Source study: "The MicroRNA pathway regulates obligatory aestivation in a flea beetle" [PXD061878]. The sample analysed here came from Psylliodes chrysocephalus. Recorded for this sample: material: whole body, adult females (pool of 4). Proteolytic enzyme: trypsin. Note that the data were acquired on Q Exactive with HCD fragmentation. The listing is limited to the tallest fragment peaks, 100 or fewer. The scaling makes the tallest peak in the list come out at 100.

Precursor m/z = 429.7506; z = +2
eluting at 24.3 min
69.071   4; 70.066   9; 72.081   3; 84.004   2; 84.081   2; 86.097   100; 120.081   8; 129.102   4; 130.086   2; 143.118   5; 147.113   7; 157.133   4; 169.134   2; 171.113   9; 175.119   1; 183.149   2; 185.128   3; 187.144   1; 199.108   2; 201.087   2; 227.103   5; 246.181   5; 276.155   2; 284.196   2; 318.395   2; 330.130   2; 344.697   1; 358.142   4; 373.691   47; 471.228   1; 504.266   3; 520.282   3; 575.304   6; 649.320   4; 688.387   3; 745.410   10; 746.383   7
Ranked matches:
* IGLAEEVK - 99%
Modified residues: none
Monoisotopic mass: 857.4858 Da
Error: +0.9 ppm
Intensity explained: 62%
Bond coverage: 6 of 7
Source protein: Acetyl-CoA carboxylase (PSYICH_LOCUS350, A0A9P0CJ11)
Residues: 1793-1800
Species: Psylliodes chrysocephalus
Order not shown by the fragments: none
Interpreted peaks: 147.113 y1+ | 246.181 y2+ | 504.266 y4+ | 575.304 y5+ | 688.387 y6+ | 344.697 y6++ | 745.410 y7+ | 171.113 b2+ | 284.196 b3+ | 129.102 y1-H2O+ | 130.086 y1-NH3+ | 143.118 a2+ | 157.133 internal-LA-CO | 185.128 internal-LA | 201.087 internal-AE | 330.130 internal-AEE | 72.081 imm V | 84.081 imm K-NH3 | 86.097 imm L/I